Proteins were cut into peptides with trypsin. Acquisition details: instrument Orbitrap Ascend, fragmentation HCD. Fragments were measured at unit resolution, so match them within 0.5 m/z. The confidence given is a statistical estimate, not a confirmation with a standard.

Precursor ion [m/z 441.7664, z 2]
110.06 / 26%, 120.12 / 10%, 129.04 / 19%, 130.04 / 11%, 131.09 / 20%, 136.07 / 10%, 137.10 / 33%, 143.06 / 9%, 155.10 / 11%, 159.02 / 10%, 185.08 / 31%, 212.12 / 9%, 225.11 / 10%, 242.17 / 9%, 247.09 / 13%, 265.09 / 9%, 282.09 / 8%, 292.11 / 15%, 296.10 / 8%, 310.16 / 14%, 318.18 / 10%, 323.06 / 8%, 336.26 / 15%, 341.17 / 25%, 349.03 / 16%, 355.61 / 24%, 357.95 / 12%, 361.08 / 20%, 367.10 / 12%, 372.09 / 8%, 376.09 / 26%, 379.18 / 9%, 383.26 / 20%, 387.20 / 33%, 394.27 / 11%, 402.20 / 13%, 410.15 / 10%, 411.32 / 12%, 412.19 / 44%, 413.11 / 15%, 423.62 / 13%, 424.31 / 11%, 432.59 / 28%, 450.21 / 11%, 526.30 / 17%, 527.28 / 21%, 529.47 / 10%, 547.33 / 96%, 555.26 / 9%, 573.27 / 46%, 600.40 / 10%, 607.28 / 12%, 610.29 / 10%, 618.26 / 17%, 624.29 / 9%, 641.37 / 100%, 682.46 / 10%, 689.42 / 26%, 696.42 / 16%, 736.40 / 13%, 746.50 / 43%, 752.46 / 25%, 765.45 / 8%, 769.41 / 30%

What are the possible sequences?
K(+8.01)GAAPAPPR(+10.01)
Chance of being right: 99%

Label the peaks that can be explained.
y1 185.08
y2 282.09
y3 379.18
y4 450.21
y5 547.33
y6 618.26
y7 689.42
y8 746.50
b3 265.09
b4 336.26
b3-H2O 247.09
b4-H2O 318.18

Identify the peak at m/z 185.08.
m/z 185.08 is identified as y1, representing the last residue (R), charge 1+.

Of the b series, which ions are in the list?
b3 and b4.